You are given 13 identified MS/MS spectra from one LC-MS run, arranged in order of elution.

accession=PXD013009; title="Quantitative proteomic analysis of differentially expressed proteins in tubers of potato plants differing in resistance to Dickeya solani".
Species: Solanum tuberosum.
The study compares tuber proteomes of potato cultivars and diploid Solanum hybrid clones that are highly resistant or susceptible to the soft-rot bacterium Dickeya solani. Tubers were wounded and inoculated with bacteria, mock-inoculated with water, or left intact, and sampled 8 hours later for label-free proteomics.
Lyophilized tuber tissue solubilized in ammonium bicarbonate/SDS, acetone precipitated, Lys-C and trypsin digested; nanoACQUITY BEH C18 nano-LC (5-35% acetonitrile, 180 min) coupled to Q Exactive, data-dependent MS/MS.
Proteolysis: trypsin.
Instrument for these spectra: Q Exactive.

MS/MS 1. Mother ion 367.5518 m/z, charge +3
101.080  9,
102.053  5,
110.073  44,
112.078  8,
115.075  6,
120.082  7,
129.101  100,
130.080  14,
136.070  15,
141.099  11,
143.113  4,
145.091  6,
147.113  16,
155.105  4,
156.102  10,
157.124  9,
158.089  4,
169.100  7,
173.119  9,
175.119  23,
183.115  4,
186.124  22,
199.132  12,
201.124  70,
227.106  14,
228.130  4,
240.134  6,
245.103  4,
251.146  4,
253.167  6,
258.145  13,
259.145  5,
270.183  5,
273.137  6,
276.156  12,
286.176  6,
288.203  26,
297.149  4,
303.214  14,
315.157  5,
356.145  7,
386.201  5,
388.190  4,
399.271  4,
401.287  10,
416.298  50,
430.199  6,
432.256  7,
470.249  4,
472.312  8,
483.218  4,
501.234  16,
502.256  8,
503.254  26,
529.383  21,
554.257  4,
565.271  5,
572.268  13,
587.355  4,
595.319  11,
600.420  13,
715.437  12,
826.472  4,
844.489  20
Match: AGKEDALIRK
Est. probability: 99%
PTMs: none
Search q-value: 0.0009
Source protein: TOM1-like protein 2 (KY290_019817, A0ABQ7VI48)
Position in protein: 335-344
Observed mass: 1099.634 Da
Residues the ladder does not order: A1-K3
Peaks accounted for: 147.11 [y1], 303.21 [y2], 416.30 [y3], 529.38 [y4], 600.42 [y5], 844.49 [y7], 386.20 [b4], 501.23 [b5], 572.27 [b6], 129.10 [y1-H2O], 399.27 [y3-NH3], 826.47 [y7-H2O], 240.13 [b3-NH3], 483.22 [b5-H2O], 554.26 [b6-H2O]

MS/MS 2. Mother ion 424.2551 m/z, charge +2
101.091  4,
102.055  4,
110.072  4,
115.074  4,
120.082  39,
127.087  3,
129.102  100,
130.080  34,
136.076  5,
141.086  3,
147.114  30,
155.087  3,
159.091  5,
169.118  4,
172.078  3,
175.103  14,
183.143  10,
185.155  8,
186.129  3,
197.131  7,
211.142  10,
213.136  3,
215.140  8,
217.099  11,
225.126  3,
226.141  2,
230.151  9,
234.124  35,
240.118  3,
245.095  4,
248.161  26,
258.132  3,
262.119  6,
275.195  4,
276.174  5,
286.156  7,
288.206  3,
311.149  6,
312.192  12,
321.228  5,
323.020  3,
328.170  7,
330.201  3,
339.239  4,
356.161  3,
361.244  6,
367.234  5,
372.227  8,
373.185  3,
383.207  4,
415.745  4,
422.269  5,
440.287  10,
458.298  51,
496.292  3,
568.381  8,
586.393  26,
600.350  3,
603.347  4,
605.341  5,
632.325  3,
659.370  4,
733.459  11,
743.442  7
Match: NFKPLTK
Est. probability: 99%
PTMs: none
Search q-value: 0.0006
Observed mass: 846.496 Da
Residues the ladder does not order: none
Peaks accounted for: 147.11 [y1], 248.16 [y2], 361.24 [y3], 458.30 [y4], 586.39 [y5], 733.46 [y6], 367.23 [y6++], 262.12 [b2], 600.35 [b5], 129.10 [y1-H2O], 230.15 [y2-H2O], 440.29 [y4-H2O], 568.38 [y5-H2O], 245.10 [b2-NH3], 373.19 [b3-NH3], 234.12 [a2], 415.75 [precursor-NH3++], 197.13 [int. LT-H2O], 215.14 [int. LT], 312.19 [int. PLT], 339.24 [int. KPL], 120.08 [imm(F)]

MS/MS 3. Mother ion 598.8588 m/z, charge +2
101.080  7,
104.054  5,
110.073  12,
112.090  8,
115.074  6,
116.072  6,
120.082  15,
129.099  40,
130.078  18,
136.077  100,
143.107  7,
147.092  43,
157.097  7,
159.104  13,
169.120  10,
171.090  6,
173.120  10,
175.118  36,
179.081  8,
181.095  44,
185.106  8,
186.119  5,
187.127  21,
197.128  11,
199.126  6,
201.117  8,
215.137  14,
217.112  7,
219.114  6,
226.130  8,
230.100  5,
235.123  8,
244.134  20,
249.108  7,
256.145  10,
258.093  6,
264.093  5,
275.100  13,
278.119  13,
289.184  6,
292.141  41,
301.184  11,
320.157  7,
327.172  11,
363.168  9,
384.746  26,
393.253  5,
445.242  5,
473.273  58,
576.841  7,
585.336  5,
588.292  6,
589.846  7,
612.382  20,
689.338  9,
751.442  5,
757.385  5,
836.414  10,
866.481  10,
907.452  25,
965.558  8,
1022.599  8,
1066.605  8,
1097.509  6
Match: ITVDRPVIQR
Est. probability: 90%
PTMs: none
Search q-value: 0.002
Observed mass: 1195.703 Da
Residues the ladder does not order: I1-T2, V3-D4, P6-Q9
Peaks accounted for: 175.12 [y1], 612.38 [y5], 384.75 [y6++], 215.14 [b2], 585.34 [b5], 1022.60 [b9], 866.48 [y7-NH3], 965.56 [y8-NH3], 1066.61 [y9-NH3], 197.13 [b2-H2O]

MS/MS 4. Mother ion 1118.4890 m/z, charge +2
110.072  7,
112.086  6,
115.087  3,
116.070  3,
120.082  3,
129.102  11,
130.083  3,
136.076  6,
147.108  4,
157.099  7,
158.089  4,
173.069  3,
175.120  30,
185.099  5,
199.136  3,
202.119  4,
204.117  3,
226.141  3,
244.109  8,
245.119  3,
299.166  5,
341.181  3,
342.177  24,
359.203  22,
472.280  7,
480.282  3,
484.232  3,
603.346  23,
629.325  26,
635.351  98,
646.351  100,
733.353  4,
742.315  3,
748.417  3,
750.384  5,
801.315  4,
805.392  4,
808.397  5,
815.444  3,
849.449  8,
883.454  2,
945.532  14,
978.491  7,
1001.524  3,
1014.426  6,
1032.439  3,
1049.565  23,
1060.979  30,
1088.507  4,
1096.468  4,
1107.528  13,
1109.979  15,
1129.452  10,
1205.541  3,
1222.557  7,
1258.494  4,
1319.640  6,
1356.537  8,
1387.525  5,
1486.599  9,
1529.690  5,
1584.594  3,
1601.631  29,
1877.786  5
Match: DGAMNMTHRDEEVDYLPSR
Est. probability: 99%
PTMs: none
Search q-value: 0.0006
Observed mass: 2234.963 Da
Residues the ladder does not order: G2-R9, P17-S18
Peaks accounted for: 175.12 [y1], 359.20 [y3], 472.28 [y4], 635.35 [y5], 750.38 [y6], 849.45 [y7], 978.49 [y8], 1107.53 [y9], 1222.56 [y10], 1060.98 [y18++], 1014.43 [b9], 1129.45 [b10], 1258.49 [b11], 1387.53 [b12], 1486.60 [b13], 1601.63 [b14], 801.32 [b14++], 1877.79 [b16], 342.18 [y3-NH3], 733.35 [y6-NH3], 1205.54 [y10-NH3], 1584.59 [b14-NH3], 1109.98 [precursor-NH3++], 110.07 [imm(H)], 112.09 [imm(R-NH3)], 136.08 [imm(Y)]

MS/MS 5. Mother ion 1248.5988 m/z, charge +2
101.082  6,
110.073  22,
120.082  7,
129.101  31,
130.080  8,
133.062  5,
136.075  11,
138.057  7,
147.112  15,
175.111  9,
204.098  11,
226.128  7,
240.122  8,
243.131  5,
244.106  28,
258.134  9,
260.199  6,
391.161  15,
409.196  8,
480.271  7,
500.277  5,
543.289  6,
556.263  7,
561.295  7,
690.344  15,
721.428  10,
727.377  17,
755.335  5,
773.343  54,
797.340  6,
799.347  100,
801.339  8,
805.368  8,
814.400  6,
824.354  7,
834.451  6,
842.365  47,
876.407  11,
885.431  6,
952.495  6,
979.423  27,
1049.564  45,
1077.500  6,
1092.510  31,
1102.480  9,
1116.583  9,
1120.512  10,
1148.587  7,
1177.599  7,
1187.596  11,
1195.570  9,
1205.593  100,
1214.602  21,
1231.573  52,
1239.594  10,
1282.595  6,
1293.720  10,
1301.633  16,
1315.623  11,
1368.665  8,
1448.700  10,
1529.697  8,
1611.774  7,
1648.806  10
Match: KELEQQEYFSPQIADEEREK
Est. probability: 99%
PTMs: none
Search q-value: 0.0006
Source protein: STI1 domain-containing protein (KY290_035441, A0ABQ7U7W9)
Position in protein: 377-396
Observed mass: 2495.183 Da
Residues the ladder does not order: K1-E4, Q5-E7, P11-I13, E17-E19
Peaks accounted for: 147.11 [y1], 561.30 [y4], 690.34 [y5], 805.37 [y6], 876.41 [y7], 1214.60 [y10], 1301.63 [y11], 1448.70 [y12], 1611.77 [y13], 500.28 [b4], 885.43 [b7], 1195.57 [b9], 1282.60 [b10], 129.10 [y1-H2O], 543.29 [y4-H2O], 1239.59 [precursor-H2O++], 120.08 [imm(F)], 136.08 [imm(Y)]

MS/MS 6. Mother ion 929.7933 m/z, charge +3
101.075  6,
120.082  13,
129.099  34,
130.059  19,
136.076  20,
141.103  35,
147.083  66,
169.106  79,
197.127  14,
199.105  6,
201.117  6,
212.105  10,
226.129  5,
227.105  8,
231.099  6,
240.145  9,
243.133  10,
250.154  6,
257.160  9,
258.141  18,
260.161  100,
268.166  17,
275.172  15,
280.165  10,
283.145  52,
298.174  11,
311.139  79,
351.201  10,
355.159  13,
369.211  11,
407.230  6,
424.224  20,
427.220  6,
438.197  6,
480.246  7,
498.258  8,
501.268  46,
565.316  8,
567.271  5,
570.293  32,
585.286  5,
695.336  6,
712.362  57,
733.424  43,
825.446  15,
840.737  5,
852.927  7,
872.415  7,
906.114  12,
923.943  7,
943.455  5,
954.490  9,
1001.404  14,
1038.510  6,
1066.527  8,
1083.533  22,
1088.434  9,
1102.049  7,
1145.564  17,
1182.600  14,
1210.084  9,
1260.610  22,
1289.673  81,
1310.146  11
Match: APVTESASFKEESNKVEELPNPEQK
Est. probability: 99%
PTMs: none
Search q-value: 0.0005
Observed mass: 2786.358 Da
Residues the ladder does not order: S8-K15, P20-N21, P22-E23, Q24-K25
Peaks accounted for: 275.17 [y2], 501.27 [y4], 712.36 [y6], 825.45 [y7], 954.49 [y8], 1083.53 [y9], 1182.60 [y10], 1066.53 [y18++], 1102.05 [y19++], 1145.56 [y20++], 1210.08 [y21++], 1260.61 [y22++], 840.74 [y22+++], 1310.15 [y23++], 906.11 [y24+++], 268.17 [b3], 369.21 [b4], 498.26 [b5], 585.29 [b6], 852.93 [b16++], 1038.51 [b19++], 257.16 [y2-H2O], 695.34 [y6-NH3], 250.15 [b3-H2O], 351.20 [b4-H2O], 480.25 [b5-H2O], 872.42 [b9-H2O], 141.10 [a2], 280.17 [int. PVT-H2O], 298.17 [int. PVT], 355.16 [int. PEQ], 427.22 [int. PVTE], 438.20 [int. PNPE], 120.08 [imm(F)]

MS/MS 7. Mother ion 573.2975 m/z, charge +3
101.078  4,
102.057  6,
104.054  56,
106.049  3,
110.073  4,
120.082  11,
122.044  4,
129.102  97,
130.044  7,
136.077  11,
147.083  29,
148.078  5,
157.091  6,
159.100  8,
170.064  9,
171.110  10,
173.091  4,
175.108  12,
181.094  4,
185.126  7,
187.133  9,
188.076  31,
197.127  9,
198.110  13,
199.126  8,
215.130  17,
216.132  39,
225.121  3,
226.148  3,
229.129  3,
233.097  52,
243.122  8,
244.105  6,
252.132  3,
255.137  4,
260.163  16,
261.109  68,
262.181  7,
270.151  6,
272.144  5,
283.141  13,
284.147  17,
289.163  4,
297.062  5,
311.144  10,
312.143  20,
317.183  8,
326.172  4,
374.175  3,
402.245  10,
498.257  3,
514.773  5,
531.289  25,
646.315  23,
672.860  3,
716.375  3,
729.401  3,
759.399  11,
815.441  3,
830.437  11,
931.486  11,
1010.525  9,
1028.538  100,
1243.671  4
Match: MEITSKPTALDEINR
Est. probability: 99%
PTMs: none
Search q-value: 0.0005
Observed mass: 1716.871 Da
Residues the ladder does not order: M1-E2, S5-K6, N14-R15
Peaks accounted for: 289.16 [y2], 402.25 [y3], 531.29 [y4], 646.32 [y5], 759.40 [y6], 830.44 [y7], 931.49 [y8], 1028.54 [y9], 514.77 [y9++], 1243.67 [y11], 672.86 [y12++], 729.40 [y13++], 374.18 [b3], 1010.53 [y9-H2O], 233.10 [a2], 317.18 [int. TSK], 498.26 [int. PTALD], 104.05 [imm(M)]

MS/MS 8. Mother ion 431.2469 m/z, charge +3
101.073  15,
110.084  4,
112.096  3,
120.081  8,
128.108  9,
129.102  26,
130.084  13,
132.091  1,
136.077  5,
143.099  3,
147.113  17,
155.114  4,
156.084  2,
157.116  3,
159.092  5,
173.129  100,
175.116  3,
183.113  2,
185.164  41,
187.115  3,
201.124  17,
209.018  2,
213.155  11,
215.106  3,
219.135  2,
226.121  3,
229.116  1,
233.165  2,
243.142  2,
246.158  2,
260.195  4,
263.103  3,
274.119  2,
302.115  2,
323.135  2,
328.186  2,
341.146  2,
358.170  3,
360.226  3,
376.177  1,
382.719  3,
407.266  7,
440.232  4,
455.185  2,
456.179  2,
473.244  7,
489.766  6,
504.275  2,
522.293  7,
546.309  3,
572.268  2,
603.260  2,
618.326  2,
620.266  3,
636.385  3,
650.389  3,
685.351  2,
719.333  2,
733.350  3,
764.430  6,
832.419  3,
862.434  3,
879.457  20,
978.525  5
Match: TVLVDNKDFLK
Est. probability: 99%
PTMs: none
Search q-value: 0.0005
Observed mass: 1290.719 Da
Residues the ladder does not order: T1-V2
Peaks accounted for: 147.11 [y1], 260.20 [y2], 407.27 [y3], 522.29 [y4], 650.39 [y5], 764.43 [y6], 382.72 [y6++], 879.46 [y7], 440.23 [y7++], 978.53 [y8], 489.77 [y8++], 546.31 [y9++], 201.12 [b2], 129.10 [y1-H2O], 130.08 [y1-NH3], 862.43 [y7-NH3], 183.11 [b2-H2O], 173.13 [a2], 263.10 [int. DF], 328.19 [int. LVD], 358.17 [int. DNK], 120.08 [imm(F)]

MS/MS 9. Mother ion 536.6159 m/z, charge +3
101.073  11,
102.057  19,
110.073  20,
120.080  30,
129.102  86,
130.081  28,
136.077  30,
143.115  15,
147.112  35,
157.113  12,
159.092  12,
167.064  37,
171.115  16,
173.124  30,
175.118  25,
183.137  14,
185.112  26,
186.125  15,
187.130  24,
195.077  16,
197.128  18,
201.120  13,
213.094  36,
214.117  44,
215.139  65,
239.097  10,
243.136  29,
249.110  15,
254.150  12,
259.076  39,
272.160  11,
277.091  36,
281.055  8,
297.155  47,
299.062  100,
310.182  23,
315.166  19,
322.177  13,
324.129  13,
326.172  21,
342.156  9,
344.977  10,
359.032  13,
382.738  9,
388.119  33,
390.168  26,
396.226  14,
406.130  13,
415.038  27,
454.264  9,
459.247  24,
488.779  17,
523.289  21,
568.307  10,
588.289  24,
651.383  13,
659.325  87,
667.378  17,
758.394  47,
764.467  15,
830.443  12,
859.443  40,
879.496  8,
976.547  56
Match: IEM[+15.9949]ELPDLKNVYK
Est. probability: 99%
PTMs: oxidation on M3
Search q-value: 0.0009
Observed mass: 1606.826 Da
Residues the ladder does not order: I1-E2, E4-L5, N10-V11
Peaks accounted for: 147.11 [y1], 310.18 [y2], 523.29 [y4], 651.38 [y5], 764.47 [y6], 382.74 [y6++], 879.50 [y7], 976.55 [y8], 488.78 [y8++], 243.14 [b2], 390.17 [b3], 129.10 [y1-H2O], 326.17 [b3-CH4SO], 215.14 [a2], 388.12 [int. EM[+15.9949]E-H2O], 406.13 [int. EM[+15.9949]E], 454.26 [int. PDLK], 568.31 [int. PDLKN], 667.38 [int. PDLKNV], 102.06 [imm(E)], 136.08 [imm(Y)]

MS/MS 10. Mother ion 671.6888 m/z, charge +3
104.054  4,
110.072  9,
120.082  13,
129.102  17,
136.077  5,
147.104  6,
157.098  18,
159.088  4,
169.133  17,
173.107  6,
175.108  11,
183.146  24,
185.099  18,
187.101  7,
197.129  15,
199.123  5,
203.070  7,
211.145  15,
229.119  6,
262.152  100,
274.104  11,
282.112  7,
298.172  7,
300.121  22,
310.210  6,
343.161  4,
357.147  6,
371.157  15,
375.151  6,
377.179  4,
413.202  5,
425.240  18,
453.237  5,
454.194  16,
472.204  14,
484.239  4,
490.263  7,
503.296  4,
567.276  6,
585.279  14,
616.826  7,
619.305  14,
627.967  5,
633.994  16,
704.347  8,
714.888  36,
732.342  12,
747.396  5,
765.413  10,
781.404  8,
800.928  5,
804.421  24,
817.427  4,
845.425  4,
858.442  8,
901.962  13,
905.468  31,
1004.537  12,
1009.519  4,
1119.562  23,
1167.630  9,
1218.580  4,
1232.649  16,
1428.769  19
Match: LPSDATPVLDVTGKELDSR
Est. probability: 99%
PTMs: none
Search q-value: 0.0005
Observed mass: 2012.045 Da
Residues the ladder does not order: P7-V8, S18-R19
Peaks accounted for: 262.15 [y2], 377.18 [y3], 490.26 [y4], 619.31 [y5], 747.40 [y6], 804.42 [y7], 905.47 [y8], 453.24 [y8++], 1004.54 [y9], 1119.56 [y10], 1232.65 [y11], 616.83 [y11++], 1428.77 [y13], 714.89 [y13++], 765.41 [y14++], 800.93 [y15++], 858.44 [y16++], 901.96 [y17++], 633.99 [y18+++], 211.15 [b2], 413.20 [b4], 484.24 [b5], 781.40 [b8], 1009.52 [b10], 567.28 [b6-H2O], 169.13 [int. PV-CO], 197.13 [int. PV], 229.12 [int. LD], 274.10 [int. SDA], 300.12 [int. PSD], 310.21 [int. PVL], 371.16 [int. PSDA], 375.15 [int. SDAT], 425.24 [int. PVLD], 472.20 [int. PSDAT]

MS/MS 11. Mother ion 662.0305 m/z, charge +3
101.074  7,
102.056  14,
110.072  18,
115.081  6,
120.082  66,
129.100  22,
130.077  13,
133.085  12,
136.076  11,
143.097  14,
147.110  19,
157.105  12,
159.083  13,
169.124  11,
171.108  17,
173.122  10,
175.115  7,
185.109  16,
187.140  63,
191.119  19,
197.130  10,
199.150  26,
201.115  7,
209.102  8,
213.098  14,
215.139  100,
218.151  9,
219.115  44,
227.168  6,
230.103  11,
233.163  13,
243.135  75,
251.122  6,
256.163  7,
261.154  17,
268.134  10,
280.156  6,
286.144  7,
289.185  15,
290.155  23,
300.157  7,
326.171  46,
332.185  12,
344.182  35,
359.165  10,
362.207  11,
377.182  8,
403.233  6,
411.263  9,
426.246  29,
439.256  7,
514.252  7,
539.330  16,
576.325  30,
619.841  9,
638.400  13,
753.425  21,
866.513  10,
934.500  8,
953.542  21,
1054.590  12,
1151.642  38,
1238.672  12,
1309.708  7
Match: LETIFAASPTSLDVLHAAK
Est. probability: 99%
PTMs: none
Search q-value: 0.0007
Observed mass: 1983.070 Da
Residues the ladder does not order: L1-E2, I4-A6, A18-K19
Peaks accounted for: 218.15 [y2], 289.19 [y3], 426.25 [y4], 539.33 [y5], 638.40 [y6], 753.43 [y7], 866.51 [y8], 953.54 [y9], 1054.59 [y10], 1151.64 [y11], 576.33 [y11++], 1238.67 [y12], 619.84 [y12++], 1309.71 [y13], 243.14 [b2], 344.18 [b3], 326.17 [b3-H2O], 439.26 [b4-H2O], 215.14 [a2], 191.12 [int. FA-CO], 209.10 [int. HA], 219.12 [int. FA], 362.21 [int. TIF], 377.18 [int. FAAS], 403.23 [int. IFAA], 514.25 [int. PTSLD], 102.06 [imm(E)], 110.07 [imm(H)], 120.08 [imm(F)]

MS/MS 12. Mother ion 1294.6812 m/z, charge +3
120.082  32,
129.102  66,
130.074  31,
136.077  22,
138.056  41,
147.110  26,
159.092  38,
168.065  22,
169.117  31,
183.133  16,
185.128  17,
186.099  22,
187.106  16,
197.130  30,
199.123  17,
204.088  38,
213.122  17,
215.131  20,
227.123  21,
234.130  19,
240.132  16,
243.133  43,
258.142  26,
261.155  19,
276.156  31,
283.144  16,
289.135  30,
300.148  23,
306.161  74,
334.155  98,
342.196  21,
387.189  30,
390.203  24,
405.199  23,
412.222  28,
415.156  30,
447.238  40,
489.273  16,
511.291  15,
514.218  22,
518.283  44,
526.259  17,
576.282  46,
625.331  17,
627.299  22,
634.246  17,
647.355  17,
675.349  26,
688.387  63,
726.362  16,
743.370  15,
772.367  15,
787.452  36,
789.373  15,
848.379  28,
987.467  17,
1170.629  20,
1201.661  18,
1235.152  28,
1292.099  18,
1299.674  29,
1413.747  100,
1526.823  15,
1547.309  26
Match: WFLEVNPEGKVPVINFGDKWIPDSDVIVGIIEEK
Est. probability: 90%
PTMs: none
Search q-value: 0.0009
Observed mass: 3881.022 Da
Residues the ladder does not order: W1-F2, N6-V11, P12-W20, P22-D23, S24-I27, G29-I30
Peaks accounted for: 147.11 [y1], 276.16 [y2], 405.20 [y3], 518.28 [y4], 688.39 [y6], 787.45 [y7], 1201.66 [y11], 1413.75 [y13], 1526.82 [y14], 334.16 [b2], 447.24 [b3], 576.28 [b4], 675.35 [b5], 1299.67 [b11], 1235.15 [b21++], 129.10 [y1-H2O], 258.14 [y2-H2O], 387.19 [y3-H2O], 772.37 [b6-NH3], 306.16 [a2], 647.36 [a5], 197.13 [int. VP], 243.13 [int. LE], 390.20 [int. FLE], 412.22 [int. PEGK], 489.27 [int. FLEV], 511.29 [int. PEGKV], 514.22 [int. PDSDV], 627.30 [int. PDSDVI], 120.08 [imm(F)], 159.09 [imm(W)]

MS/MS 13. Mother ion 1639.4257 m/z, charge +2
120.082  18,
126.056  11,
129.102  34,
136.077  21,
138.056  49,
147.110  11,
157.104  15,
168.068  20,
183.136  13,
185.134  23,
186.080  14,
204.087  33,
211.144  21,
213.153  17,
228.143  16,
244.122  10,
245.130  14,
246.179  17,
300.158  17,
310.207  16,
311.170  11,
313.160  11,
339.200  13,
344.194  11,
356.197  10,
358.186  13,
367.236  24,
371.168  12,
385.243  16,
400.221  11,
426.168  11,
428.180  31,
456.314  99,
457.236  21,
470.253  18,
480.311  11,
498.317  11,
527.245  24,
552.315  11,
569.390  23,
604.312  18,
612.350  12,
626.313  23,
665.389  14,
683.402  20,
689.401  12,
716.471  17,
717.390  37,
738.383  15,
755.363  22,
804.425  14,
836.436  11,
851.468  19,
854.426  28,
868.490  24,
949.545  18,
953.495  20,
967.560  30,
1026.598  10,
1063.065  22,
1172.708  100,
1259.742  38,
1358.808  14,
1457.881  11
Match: IVATLNAGQVPSQDVVEVVVSPPYVFLPLVK
Est. probability: 90%
PTMs: none
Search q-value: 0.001
Source protein: Triosephosphate isomerase, cytosolic (KY290_020686, A0ABQ7V1D6)
Position in protein: 23-53
Observed mass: 3276.837 Da
Residues the ladder does not order: I1-T4, L5-A7, G8-Q9, P11-V18, P22-V25, F26-L27, P28-L29, V30-K31
Peaks accounted for: 246.18 [y2], 456.31 [y4], 716.47 [y6], 1172.71 [y10], 1259.74 [y11], 1358.81 [y12], 1457.88 [y13], 385.24 [b4], 683.40 [b7], 868.49 [b9], 967.56 [b10], 129.10 [y1-H2O], 367.24 [b4-H2O], 480.31 [b5-H2O], 665.39 [b7-H2O], 851.47 [b9-NH3], 949.55 [b10-H2O], 371.17 [int. NAGQ], 400.22 [int. ATLN], 428.18 [int. PSQD], 527.25 [int. PSQDV], 604.31 [int. PPYVF], 626.31 [int. PSQDVV], 120.08 [imm(F)], 136.08 [imm(Y)]